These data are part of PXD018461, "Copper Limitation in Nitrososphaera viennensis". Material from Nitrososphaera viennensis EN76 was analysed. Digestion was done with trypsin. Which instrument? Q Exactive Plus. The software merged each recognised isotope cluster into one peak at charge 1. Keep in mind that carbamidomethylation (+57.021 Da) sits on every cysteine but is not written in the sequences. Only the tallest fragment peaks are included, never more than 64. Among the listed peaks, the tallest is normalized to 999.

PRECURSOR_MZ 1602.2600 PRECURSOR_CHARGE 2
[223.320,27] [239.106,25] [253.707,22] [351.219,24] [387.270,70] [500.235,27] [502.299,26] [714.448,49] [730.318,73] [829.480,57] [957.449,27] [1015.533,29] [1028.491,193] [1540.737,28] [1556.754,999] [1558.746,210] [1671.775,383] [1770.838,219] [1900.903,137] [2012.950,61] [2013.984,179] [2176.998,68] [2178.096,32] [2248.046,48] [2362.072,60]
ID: TEEALDALNAYLEVDPEAEDADDVLDVIR (fairly confident)
Modified residues: none
Chemical formula: C137H215N33O55
Backbone bonds with an ion: 12 of 28
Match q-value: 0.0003
Species: Nitrososphaera viennensis
Matched peaks: 1556.754 y14, 1671.775 y15, 1770.838 y16, 1028.491 b10, 730.318 b7, 387.270 y3, 2012.950 y18, 829.480 y7, 714.448 y6, 1015.533 y9, 957.449 b9, 502.299 y4